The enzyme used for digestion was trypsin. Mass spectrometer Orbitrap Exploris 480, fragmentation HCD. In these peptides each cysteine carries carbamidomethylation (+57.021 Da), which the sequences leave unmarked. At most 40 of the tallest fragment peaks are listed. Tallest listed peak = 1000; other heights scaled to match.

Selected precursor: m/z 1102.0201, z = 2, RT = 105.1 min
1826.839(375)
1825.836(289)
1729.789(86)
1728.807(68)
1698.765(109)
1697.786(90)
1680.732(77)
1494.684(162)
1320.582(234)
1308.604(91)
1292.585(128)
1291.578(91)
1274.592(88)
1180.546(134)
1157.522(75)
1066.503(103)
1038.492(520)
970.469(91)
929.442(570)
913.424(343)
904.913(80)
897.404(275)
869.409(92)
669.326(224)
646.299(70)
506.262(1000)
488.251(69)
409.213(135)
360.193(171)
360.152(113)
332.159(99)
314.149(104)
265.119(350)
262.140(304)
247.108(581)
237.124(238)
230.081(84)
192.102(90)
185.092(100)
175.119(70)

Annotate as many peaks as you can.
int. PS	185.092
a2	237.124
b2-18	247.108
y2	262.140
b2	265.119
int. PSF-18	314.149
int. PSF	332.159
b3-18	360.193
y3	409.213
y4-18	488.251
y4	506.262
int. PSFWQ	646.299
y5	669.326
y14-17(2+)	904.913
y14(2+)	913.424
y7	929.442
y8	1066.503
y9	1180.546
b10	1274.592
y10-17	1291.578
y10-17 isotope	1292.585
y10	1308.604
y11	1494.684
b13	1697.786
y14	1825.836
y14 isotope	1826.839

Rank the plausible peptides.
YTLPSFWQNHPYYPFDK
Certainty: 0.99
Other contenders: none